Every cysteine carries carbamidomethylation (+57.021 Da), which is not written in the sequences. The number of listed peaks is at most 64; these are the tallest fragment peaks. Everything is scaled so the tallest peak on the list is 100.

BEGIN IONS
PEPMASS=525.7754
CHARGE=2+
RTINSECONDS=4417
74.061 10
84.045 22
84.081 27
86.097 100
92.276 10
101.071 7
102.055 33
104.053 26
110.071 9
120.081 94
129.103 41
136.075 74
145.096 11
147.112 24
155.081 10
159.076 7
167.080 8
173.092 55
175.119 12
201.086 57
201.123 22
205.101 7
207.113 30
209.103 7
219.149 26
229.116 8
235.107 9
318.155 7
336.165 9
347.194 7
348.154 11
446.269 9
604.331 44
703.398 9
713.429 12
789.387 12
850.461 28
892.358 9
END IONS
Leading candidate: AEFVSAVAEK
Certainty: 99%
PTMs: none | Chemical formula: C47H75N11O16 | Monoisotopic mass: 1049.5393 Da | Error: -2.9 ppm | Intensity explained: 50% | Bonds covered: 5 of 9 | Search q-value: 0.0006 | From protein: Uncharacterized protein (THAPSDRAFT_bd258, B8LEE8) | Location: 2-11 | Order not fixed by the main ion series: A1-E2, S5-V7, A8-E9
Matched peaks: E-H2O immonium (84.045) | K-NH3 immonium (84.081) | E immonium (102.055) | F immonium (120.081) | y1-H2O (129.103) | y1 (147.112) | a2 (173.092) | b2 (201.086) | y3 (347.194) | b3 (348.154) | y6 (604.331) | y7 (703.398) | y8 (850.461)

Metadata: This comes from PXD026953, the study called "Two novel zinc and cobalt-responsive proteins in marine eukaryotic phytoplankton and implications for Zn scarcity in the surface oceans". Recorded for this sample: organism: Thalassiosira pseudonana; strain: CCMP1335; material: whole cells; treatment: zinc added (no cobalt); time: log phase; medium: EDTA-buffered trace metal seawater medium. Peptides were produced with trypsin as the protease. The spectra were recorded on Q Exactive.